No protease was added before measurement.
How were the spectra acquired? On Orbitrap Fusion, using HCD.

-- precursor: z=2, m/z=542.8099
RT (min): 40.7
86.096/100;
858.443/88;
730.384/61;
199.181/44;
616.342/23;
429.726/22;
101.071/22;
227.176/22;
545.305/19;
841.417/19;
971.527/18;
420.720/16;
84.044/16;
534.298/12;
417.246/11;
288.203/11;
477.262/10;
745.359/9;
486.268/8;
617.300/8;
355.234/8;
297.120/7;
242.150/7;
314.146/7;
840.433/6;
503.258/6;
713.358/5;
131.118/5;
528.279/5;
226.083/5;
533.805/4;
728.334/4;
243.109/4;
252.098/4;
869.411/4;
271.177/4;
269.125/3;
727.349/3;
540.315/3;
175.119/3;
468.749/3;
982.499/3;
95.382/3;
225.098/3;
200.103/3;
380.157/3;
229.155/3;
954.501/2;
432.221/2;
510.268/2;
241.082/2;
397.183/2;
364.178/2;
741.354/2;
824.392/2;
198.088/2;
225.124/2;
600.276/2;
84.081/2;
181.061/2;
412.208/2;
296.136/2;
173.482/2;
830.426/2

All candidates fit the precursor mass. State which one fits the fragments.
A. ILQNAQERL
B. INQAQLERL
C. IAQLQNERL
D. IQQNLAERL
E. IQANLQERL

A. Matched b and y ions: 13 for A, 5 for B, 5 for C, 6 for D and 8 for E.

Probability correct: 99%
Marked peaks: 84.044 (imm. E-H2O); 86.096 (imm. L/I); 101.071 (imm. Q); 199.181 (a2); 200.103 (internal AQ); 227.176 (b2); 242.150 (internal LQ); 243.109 (internal QN); 271.177 (y2-NH3); 288.203 (y2); 314.146 (internal QNA); 355.234 (b3); 417.246 (y3); 420.720 (y7-H2O++); 429.726 (y7++); 468.749 (b8-NH3++); 477.262 (b8++); 486.268 (y8++); 528.279 (y4-NH3); 533.805 (prec-H2O++); 534.298 (prec-NH3++); 540.315 (b5); 545.305 (y4); 616.342 (y5); 713.358 (y6-NH3); 730.384 (y6); 840.433 (y7-H2O); 841.417 (y7-NH3); 858.443 (y7); 954.501 (y8-NH3); 971.527 (y8)